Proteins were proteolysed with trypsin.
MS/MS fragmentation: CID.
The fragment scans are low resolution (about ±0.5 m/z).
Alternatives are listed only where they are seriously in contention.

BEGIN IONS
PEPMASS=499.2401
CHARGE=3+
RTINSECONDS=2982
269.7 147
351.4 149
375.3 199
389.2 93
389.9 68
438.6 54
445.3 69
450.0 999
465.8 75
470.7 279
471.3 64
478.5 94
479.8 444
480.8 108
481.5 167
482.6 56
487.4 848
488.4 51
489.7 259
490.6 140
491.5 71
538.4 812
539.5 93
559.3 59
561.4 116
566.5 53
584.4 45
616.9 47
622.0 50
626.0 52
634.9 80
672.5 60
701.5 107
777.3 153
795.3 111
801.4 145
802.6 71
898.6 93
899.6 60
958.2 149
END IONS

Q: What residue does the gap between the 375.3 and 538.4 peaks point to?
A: The step is 163.1; tyrosine (Y) has residue mass 163.1 and matches it.

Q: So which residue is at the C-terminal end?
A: Arginine, i.e. R.

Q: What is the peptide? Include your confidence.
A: AGVTYDSTYYSLR, probability 99%

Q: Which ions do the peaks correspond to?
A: y4 at 538.4; b9++ at 479.8; b9-H2O++ at 470.7; y3 at 375.3; y5++ at 351.4; y4++ at 269.7; b10++ at 561.4; y5 at 701.5; y4 isotope at 539.5; b8-H2O++ at 389.2; y10++ at 634.9; y7++ at 445.3; y10-H2O++ at 626.0; y9++ at 584.4